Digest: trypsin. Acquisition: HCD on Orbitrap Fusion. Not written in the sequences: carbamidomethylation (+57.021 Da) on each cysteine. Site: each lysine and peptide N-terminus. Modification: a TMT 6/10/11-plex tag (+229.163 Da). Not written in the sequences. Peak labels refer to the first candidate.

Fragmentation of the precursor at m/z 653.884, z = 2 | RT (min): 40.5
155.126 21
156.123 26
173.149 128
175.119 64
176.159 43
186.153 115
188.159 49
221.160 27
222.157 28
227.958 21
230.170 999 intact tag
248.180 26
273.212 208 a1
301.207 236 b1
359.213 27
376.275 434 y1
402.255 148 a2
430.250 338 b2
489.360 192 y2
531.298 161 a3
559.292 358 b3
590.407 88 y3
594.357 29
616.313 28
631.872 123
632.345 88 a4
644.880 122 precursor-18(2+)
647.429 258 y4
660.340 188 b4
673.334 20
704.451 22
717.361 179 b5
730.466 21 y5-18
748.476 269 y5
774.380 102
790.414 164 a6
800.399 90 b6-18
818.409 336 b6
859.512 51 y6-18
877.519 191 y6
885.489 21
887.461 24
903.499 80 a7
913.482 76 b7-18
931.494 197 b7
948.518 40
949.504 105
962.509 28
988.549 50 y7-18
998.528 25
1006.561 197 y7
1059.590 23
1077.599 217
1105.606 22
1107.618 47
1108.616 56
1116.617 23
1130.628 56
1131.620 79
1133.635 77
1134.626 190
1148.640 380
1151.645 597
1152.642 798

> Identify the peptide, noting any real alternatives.
AEETGTLK (prob. 99%)

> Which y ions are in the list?
y1, y2, y3, y4, y5, y6 and y7.